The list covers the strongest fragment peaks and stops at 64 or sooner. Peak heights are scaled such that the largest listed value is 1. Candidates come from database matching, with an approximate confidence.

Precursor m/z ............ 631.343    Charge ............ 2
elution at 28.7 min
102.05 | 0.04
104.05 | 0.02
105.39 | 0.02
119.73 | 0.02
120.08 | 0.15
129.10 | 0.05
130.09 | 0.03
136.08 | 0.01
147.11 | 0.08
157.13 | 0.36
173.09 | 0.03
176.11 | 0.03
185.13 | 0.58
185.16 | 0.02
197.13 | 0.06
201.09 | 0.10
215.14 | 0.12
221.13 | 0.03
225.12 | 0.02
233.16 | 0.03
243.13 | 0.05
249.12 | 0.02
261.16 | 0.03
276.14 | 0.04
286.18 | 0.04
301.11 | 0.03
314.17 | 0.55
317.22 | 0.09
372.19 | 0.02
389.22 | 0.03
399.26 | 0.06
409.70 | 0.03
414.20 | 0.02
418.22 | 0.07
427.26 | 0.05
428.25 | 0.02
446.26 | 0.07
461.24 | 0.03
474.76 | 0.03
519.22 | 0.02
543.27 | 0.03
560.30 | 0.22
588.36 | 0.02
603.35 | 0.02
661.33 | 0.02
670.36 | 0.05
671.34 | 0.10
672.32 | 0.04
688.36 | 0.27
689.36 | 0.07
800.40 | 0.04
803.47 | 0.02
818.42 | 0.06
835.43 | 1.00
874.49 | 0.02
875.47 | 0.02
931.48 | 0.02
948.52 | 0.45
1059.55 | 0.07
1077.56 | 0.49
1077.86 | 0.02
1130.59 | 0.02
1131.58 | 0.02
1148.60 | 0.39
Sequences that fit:
  IAEIFQNEGIK | confident, 99%
Modifications: none
Formula: C57H92N14O18
Theoretical neutral mass: 1260.6714 Da
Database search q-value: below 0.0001
Organism: Cellulophaga lytica
Stretches of unproven order: G9-I10
Fragment ions: immonium E = 102.05, immonium F = 120.08, y1-H2O = 129.10, y1-NH3 = 130.09, y1 = 147.11, a2 = 157.13, internal AE-CO = 173.09, b2 = 185.13, internal AE = 201.09, internal EI-CO = 215.14, internal EI-H2O = 225.12, internal IF-CO = 233.16, internal EI = 243.13, internal IF = 261.16, internal FQ = 276.14, a3 = 286.18, internal NEG = 301.11, b3 = 314.17, y3 = 317.22, internal IFQ = 389.22, a4 = 399.26, y7-NH3++ = 409.70, internal NEGI = 414.20, y7++ = 418.22, b4 = 427.26, y4-H2O = 428.25, y4 = 446.26, internal AEIF = 461.24, y8++ = 474.76, internal FQNE = 519.22, y5-NH3 = 543.27, y5 = 560.30, y6-H2O = 670.36, y6-NH3 = 671.34, y6 = 688.36, y7 = 835.43, y8 = 948.52, y9-H2O = 1059.55, y9 = 1077.56, y10-H2O = 1130.59, y10-NH3 = 1131.58, y10 = 1148.60

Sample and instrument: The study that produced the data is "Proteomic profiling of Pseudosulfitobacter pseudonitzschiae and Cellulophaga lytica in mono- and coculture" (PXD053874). The study's record names Cellulophaga lytica and Pseudosulfitobacter pseudonitzschiae. Sample conditions: material: cells from agar colonies; medium: RMAR agar (1.2% agar). The protease used was trypsin. Precursors were fragmented using HCD; instrument: Orbitrap Exploris 480.